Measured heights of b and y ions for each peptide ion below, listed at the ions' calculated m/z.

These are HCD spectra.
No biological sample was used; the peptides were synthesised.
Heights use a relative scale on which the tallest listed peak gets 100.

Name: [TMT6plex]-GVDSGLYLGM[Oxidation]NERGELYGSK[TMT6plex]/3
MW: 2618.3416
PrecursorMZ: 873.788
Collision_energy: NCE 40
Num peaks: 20
287.192 49 b1
376.276 70 y1
386.260 29 b2
463.308 21 y2
501.287 100 b3
520.329 49 y3
569.825 12 y8^2
588.319 17 b4
634.346 7 y9^2
645.341 53 b5
683.393 45 y4
691.367 12 y10^2
758.425 71 b6
796.477 27 y5
921.488 67 b7
925.519 7 y6
982.541 31 y7
1034.572 23 b8
1050.517 6 b17^2
1091.593 20 b9

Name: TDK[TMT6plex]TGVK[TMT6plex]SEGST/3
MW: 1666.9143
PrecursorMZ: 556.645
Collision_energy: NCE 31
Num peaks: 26
120.066 16 y1
207.098 9 y2
217.082 17 b2
264.119 3 y3
287.674 10 b3^2
338.197 4 b4^2
366.708 5 b5^2
416.242 9 b6^2
480.194 9 y5
497.274 4 y8^2
547.798 3 y9^2
574.340 41 b3
594.871 100 b7^2
638.387 29 b8^2
675.387 13 b4
702.909 62 b9^2
726.427 17 y10^2
731.419 45 b10^2
732.409 31 b5
774.935 18 b11^2
783.941 9 y11^2
831.477 9 b6
837.452 56 y6
936.520 13 y7
993.541 20 y8
1094.589 4 y9

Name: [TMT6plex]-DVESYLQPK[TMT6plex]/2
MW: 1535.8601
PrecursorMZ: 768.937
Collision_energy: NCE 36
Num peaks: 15
345.197 34 b1
376.276 13 y1
444.266 14 b2
473.328 100 y2
573.308 24 b3
601.387 9 y3
660.340 29 b4
714.471 8 y4
823.404 37 b5
877.534 4 y5
936.488 32 b6
964.567 7 y6
1064.546 34 b7
1093.609 4 y7
1192.677 3 y8

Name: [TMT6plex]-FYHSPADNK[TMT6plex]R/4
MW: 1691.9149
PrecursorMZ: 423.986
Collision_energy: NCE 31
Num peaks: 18
175.119 7 y1
266.692 1 y2^2
310.517 10 y6^3
323.714 23 y3^2
339.184 23 b3^2
377.239 14 b1
381.227 3 y4^2
382.700 15 b4^2
385.214 1 y8^3
416.746 13 y5^2
465.272 100 y6^2
506.942 6 b9^3
508.788 46 y7^2
524.258 2 b7^2
540.302 50 b2
577.317 3 y8^2
677.361 5 b3
764.393 1 b4

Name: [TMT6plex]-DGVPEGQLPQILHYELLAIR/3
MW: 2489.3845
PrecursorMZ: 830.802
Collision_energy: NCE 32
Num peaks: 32
175.119 20 y1
345.197 5 b1
359.240 5 y3
402.219 5 b2
501.287 95 b3
507.790 30 y8^2
564.332 10 y9^2
585.408 10 y5
620.874 10 y10^2
714.451 20 y6
727.382 30 b5
733.430 95 y12^2
784.404 15 b6
789.972 15 y13^2
807.446 20 b13^2
877.514 55 y7
912.462 95 b7
953.499 20 b15^2
995.560 15 y17^2
1010.041 5 b16^2
1014.573 70 y8
1025.547 100 b8
1066.583 5 b17^2
1102.102 10 b18^2
1127.657 50 y9
1240.741 20 y10
1250.658 15 b10
1363.742 10 b11
1368.800 10 y11
1465.853 80 y12
1476.826 10 b12
1578.937 5 y13